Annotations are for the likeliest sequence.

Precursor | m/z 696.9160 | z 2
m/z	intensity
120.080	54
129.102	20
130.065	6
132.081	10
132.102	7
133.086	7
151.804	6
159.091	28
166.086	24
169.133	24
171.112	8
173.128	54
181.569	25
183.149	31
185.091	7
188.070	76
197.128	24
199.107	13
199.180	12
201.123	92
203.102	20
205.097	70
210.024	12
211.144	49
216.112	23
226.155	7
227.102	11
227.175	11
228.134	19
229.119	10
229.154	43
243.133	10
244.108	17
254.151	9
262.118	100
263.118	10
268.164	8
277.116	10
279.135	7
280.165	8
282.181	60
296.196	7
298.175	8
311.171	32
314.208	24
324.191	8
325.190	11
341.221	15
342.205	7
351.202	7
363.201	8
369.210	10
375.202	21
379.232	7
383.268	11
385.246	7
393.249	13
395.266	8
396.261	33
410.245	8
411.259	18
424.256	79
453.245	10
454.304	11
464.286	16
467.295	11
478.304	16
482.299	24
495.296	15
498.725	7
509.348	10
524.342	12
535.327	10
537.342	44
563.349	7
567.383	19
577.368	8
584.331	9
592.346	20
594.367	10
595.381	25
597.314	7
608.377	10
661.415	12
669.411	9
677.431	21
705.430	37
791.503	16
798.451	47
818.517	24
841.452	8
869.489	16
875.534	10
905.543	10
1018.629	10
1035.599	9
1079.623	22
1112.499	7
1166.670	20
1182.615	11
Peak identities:
ion	m/z
Imm-W	159.091
a2	173.128
b2	201.123
y1	205.097
internal GGI	228.134
y2-H2O	244.108
internal PVG	254.151
y2	262.118
internal APV	268.164
internal PLA	282.181
b3-H2O	296.196
internal PVGG	311.171
b3	314.208
internal APVG	325.190
internal GGII	341.221
y3	375.202
internal PLAP	379.232
a4	383.268
b4-H2O	393.249
internal LPLA	395.266
b4	411.259
internal PVGGI	424.256
internal PLAPV	478.304
b5	524.342
internal PLAPVG	535.327
internal PVGGII	537.342
a6	567.383
b6-H2O	577.368
b6	595.381
b8	791.503
y8	798.451
y9	869.489
b10	905.543
b11	1018.629
y11	1079.623
Rank 1: SLLPLAPVGGIIGW (confidence 0.99)
Modifications: none | Precursor error: -0.2 ppm | Matched intensity: 49% | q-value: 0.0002 | Protein's organism: Homo sapiens | Neutral mass: 1391.817 Da

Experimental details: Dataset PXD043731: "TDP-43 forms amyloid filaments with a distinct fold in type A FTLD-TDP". Material from Homo sapiens was analysed. Protease used: chymotrypsin. Spectra were acquired by HCD fragmentation; the instrument was Orbitrap Eclipse.